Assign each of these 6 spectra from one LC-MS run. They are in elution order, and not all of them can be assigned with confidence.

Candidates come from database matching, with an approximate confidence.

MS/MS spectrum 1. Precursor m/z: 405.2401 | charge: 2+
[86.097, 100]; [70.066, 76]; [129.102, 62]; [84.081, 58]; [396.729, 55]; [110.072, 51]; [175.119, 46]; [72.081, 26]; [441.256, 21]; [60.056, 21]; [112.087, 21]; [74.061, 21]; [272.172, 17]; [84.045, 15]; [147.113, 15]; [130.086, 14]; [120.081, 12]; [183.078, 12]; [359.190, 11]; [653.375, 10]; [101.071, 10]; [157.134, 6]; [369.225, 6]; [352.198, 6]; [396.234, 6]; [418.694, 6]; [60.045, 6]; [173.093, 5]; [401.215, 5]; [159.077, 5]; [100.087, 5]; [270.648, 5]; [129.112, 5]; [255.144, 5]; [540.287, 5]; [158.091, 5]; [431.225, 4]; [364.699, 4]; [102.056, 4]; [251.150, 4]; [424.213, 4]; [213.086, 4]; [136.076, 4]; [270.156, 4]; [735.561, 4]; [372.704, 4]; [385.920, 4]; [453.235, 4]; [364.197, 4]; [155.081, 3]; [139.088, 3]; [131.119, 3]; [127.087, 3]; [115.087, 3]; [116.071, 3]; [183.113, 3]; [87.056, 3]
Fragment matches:
* 175.119 = y1 +R
* 272.172 = y2 +P
* 369.225 = y3 +P
* 540.287 = y5 +GN
* 270.648 = y5 2+
* 653.375 = y6 +L
* 441.256 = b4
* 158.091 = y1-NH3
* 255.144 = y2-NH3
* 352.198 = y3-NH3
* 129.112 = a1
* 396.234 = precursor-H2O 2+
* 396.729 = precursor-NH3 2+
* 70.066 = imm P
* 86.097 = imm L/I
* 87.056 = imm N
* 112.087 = imm R-NH3
Interpretation: RLGNPPR
How sure: moderate, 75%
Runners-up: none
Precursor neutral mass: 808.466 Da

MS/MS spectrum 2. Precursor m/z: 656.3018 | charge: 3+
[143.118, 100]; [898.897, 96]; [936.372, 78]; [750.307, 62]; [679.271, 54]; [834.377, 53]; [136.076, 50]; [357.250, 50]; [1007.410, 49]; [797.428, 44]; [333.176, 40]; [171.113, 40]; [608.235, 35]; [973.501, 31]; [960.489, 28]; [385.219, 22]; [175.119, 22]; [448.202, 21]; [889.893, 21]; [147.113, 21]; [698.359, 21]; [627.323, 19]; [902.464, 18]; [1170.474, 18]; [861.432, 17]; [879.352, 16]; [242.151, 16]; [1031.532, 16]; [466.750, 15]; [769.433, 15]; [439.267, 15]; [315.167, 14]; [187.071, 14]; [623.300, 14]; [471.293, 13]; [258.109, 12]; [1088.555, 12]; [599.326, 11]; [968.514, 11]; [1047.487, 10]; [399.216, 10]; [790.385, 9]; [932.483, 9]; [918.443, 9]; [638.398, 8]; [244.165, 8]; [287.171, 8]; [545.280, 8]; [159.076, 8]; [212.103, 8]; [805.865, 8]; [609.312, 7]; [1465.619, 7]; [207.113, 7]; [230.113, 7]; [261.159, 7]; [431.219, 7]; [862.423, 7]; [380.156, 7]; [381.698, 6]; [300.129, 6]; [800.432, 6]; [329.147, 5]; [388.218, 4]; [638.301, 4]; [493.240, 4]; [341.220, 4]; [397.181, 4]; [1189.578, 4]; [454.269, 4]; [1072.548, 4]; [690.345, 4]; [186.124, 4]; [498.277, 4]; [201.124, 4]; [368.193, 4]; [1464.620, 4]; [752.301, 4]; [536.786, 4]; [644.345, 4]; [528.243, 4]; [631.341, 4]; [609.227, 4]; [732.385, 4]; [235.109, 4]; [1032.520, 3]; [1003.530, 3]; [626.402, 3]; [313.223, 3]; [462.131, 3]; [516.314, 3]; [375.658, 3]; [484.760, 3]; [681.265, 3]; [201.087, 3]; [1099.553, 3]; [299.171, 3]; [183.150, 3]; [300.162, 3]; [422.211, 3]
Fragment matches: no assignments
Interpretation: not identified
Precursor neutral mass: 1965.884 Da

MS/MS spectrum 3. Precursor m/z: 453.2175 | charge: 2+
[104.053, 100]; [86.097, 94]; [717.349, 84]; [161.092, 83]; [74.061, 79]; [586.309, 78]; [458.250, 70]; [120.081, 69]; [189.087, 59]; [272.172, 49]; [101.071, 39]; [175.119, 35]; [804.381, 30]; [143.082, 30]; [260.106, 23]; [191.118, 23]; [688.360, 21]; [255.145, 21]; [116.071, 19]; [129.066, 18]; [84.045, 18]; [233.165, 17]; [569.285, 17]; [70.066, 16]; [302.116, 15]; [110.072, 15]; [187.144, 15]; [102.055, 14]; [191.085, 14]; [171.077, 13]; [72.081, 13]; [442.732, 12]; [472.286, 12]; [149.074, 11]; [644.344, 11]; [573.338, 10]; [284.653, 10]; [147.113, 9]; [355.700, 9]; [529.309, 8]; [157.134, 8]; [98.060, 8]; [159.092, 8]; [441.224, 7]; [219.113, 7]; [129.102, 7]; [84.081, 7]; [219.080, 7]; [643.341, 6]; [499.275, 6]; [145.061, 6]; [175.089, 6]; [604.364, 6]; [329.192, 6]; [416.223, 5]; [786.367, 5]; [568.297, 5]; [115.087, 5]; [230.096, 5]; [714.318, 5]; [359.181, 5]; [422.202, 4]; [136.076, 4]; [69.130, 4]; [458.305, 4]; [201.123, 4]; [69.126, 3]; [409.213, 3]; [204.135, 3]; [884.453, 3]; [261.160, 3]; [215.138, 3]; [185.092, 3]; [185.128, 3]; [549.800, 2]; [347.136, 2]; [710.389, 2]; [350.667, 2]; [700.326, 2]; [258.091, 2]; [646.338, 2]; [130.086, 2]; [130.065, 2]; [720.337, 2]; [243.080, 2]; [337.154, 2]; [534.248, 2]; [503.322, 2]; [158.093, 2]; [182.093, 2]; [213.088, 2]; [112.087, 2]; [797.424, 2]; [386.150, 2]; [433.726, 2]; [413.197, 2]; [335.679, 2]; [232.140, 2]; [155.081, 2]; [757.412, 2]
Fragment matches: no assignments
Interpretation: unidentified
Precursor neutral mass: 904.420 Da

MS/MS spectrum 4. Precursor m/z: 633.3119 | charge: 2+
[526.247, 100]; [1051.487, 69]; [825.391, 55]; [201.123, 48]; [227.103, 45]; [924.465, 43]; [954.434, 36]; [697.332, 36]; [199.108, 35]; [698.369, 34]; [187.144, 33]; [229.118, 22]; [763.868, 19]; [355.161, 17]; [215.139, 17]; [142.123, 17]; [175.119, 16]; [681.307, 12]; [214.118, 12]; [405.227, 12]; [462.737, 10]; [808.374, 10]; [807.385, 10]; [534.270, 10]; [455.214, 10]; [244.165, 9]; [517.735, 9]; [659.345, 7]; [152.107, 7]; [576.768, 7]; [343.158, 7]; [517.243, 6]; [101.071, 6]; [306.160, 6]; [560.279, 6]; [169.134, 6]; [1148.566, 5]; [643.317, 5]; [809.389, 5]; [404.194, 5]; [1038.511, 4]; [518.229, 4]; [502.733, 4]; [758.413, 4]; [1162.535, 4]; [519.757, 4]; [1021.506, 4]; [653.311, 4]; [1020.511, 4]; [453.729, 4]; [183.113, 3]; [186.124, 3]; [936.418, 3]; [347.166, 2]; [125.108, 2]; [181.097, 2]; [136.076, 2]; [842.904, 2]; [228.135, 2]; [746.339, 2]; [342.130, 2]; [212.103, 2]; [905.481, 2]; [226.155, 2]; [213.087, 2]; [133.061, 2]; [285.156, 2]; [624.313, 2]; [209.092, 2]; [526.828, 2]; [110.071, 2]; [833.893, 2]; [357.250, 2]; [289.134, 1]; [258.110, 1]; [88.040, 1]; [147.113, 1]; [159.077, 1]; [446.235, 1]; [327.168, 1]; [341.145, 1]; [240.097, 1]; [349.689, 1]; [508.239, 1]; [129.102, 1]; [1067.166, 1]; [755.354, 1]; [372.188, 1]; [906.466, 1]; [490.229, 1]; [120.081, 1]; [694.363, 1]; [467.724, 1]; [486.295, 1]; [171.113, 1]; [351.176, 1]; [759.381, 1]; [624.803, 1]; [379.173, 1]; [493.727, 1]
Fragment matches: no assignments
Interpretation: no peptide assigned
Precursor neutral mass: 1264.609 Da

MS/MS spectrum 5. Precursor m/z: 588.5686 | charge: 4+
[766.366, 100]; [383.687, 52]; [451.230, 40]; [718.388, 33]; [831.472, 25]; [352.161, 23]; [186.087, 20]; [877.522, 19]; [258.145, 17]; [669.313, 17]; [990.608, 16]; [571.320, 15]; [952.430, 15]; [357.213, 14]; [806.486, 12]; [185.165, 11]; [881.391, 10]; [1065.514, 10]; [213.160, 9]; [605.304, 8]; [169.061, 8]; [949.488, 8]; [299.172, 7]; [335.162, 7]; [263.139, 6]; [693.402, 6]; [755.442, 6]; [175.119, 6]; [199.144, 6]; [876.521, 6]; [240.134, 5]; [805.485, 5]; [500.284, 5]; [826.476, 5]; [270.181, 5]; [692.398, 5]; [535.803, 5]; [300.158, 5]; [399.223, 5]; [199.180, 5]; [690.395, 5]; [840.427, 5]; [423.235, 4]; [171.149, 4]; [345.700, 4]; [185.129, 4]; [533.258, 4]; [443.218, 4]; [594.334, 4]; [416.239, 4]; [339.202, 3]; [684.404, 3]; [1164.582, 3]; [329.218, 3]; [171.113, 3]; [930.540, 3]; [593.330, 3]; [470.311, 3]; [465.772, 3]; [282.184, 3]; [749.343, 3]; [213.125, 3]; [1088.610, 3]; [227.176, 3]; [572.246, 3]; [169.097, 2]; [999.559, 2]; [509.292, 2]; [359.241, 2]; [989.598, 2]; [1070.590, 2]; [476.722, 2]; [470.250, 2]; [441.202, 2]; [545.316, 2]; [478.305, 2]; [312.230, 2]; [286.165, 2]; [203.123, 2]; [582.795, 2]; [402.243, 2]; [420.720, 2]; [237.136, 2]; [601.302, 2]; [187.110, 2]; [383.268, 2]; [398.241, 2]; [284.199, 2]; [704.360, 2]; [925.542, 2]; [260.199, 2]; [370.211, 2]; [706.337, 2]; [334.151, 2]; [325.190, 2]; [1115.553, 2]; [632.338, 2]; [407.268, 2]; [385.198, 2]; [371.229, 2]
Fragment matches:
* 175.119 = y1 +R
* 443.218 = y3 +MH
* 669.313 = y5 +PE
* 335.162 = y5 2+
* 766.366 = y6 +P
* 383.687 = y6 2+
* 881.391 = y7 +D
* 441.202 = y7 2+
* 952.430 = y8 +A
* 476.722 = y8 2+
* 704.360 = y13 2+
* 352.161 = b3 +DVH
* 749.343 = y6-NH3
* 334.151 = b3-H2O
* 187.110 = a2
* 240.134 = VSA-H2O internal
* 258.145 = VSA internal
* 270.181 = AVV internal
* 284.199 = GIL internal
* 357.213 = VSAV internal
* 371.229 = LVSA internal
* 383.268 = GILV internal
Interpretation: DVHIPGILVSAVVVADPPEMHR
How sure: moderate, 80%
Runners-up: DVHIPGIVLSAVVVADPPEMHR (very low, 5%)
Precursor neutral mass: 2350.245 Da

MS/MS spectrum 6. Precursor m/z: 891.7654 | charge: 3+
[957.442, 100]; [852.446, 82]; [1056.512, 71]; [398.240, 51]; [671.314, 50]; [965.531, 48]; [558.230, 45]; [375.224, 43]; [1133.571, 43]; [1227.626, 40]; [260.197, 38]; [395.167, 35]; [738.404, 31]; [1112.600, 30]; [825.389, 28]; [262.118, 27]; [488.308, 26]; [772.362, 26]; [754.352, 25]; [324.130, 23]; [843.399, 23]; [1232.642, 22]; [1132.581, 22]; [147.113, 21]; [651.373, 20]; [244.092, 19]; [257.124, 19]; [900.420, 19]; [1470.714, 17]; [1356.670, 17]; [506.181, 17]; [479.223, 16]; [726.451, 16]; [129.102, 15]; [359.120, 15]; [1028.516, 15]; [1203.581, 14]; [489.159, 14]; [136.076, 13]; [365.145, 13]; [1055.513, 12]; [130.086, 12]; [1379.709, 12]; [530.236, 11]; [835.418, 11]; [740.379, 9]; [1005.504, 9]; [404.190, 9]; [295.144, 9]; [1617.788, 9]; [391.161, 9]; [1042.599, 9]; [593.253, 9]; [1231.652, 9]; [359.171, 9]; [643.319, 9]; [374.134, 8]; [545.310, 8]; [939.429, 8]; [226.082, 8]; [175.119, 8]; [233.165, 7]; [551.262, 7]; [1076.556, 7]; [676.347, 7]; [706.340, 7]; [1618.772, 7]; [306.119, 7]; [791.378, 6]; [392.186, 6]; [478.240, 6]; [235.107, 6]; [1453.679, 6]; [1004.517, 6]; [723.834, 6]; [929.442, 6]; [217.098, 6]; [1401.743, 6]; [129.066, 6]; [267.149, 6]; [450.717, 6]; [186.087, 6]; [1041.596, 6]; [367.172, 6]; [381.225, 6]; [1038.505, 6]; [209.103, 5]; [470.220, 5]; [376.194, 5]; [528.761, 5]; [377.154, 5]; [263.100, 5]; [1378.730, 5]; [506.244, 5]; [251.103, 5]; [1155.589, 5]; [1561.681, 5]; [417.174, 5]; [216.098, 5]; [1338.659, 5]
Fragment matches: no assignments
Interpretation: no confident match
Precursor neutral mass: 2672.274 Da

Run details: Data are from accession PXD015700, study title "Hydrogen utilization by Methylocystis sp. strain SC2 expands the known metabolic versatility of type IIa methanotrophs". The biological source of the sample is Methylocystis hydrogenophila. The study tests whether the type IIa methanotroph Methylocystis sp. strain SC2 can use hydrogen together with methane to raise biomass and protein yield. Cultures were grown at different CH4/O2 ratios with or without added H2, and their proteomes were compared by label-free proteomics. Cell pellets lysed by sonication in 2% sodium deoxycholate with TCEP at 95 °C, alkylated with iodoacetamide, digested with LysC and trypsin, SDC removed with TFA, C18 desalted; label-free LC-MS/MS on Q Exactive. Recorded for this sample: strain: SC2; material: cells. Digestion was done with trypsin. MS used: Q Exactive.